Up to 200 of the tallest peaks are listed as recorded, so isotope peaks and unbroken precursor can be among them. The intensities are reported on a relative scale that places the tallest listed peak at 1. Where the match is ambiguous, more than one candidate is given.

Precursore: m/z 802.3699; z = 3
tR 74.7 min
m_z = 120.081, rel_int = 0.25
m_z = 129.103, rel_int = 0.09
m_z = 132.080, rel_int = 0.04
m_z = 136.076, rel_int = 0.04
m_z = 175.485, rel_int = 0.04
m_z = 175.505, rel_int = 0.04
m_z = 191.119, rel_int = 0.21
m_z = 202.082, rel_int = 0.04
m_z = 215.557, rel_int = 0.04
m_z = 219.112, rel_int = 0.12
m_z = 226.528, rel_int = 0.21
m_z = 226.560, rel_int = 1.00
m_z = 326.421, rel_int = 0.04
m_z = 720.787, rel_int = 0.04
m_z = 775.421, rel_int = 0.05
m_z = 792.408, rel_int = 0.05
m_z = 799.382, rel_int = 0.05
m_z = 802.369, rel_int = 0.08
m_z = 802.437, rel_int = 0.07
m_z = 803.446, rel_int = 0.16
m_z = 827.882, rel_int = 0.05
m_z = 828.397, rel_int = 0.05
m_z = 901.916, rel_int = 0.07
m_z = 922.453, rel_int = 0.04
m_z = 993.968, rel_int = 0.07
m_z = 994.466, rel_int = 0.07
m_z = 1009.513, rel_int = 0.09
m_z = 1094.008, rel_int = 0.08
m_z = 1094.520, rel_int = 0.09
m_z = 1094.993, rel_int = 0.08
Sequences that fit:
#1 AFSGGPSFGTDDEKSC[Carbamidomethyl]MLLVMR [60%]
#2 other [40%]
Marked peaks:
922.453 → y7
1009.513 → y8
799.382 → y13 2+
827.882 → y14 2+
1094.008 → y20 2+
219.112 → b2
191.119 → a2
802.369 → p 3+
202.082 → SGG internal
120.081 → immonium F
1094.520 → y20 2+ 13C

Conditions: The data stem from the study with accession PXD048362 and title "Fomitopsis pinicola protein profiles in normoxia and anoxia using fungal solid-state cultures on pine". Sample species: Fomitopsis pinicola. Enzymatic digestion was performed using trypsin. Data were collected on Orbitrap Exploris 480.